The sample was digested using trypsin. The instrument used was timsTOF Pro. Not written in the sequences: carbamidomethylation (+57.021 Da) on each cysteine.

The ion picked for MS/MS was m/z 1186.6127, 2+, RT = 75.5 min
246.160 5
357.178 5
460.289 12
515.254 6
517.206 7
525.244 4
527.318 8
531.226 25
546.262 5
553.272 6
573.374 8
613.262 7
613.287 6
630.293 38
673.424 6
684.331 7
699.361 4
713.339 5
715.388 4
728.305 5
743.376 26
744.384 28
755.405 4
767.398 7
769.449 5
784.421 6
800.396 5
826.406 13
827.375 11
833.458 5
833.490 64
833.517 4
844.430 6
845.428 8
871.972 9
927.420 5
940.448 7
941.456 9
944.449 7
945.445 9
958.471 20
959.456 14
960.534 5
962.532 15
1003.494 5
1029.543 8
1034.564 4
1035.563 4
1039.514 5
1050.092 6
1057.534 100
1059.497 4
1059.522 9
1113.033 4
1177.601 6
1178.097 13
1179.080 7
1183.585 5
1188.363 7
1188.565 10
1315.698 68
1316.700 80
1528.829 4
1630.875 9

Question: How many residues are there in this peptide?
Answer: Number of residues: 21.

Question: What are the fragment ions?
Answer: 246.160 is y(2) +AR | 460.289 is y(4) +TI | 573.374 is y(5) +L | 833.490 is y(7) +PY | 962.532 is y(8) +E | 1315.698 is y(12) | 1528.829 is y(14) +NV | 871.972 is y(16) 2+ +IT | 531.226 is b(4) | 630.293 is b(5) +V | 743.376 is b(6) +I | 844.430 is b(7) +T | 958.471 is b(8) +N | 1057.534 is b(9) +V | 613.262 is b(5)-NH3 | 826.406 is b(7)-H2O | 940.448 is b(8)-H2O | 941.456 is b(8)-NH3 | 1039.514 is b(9)-H2O | 1029.543 is a(9) | 1177.601 is prec-H2O 2+ | 1178.097 is prec-NH3 2+ | 357.178 is int QEV | 517.206 is int CQEV | 1316.700 is y(12) isotope

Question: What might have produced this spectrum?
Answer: ICQEVITNVPNAAEPYLTIAR [near certain]

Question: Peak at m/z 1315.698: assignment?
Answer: The ion y(12) gives the peak at m/z 1315.698; it corresponds to the last 12 residues (PNAAEPYLTIAR), charge 1+.

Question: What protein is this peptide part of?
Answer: General transcription factor 3C polypeptide 3 (EDS130_LOCUS17459, A0A814KML9, Adineta ricciae), residues 220 to 240; number of other genes with the same peptide: 3.

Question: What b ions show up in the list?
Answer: b4, b5, b6, b7, b8 and b9.

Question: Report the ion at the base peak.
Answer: At m/z 1057.534: b(9), corresponding to the first 9 residues (ICQEVITNV), charge 1+.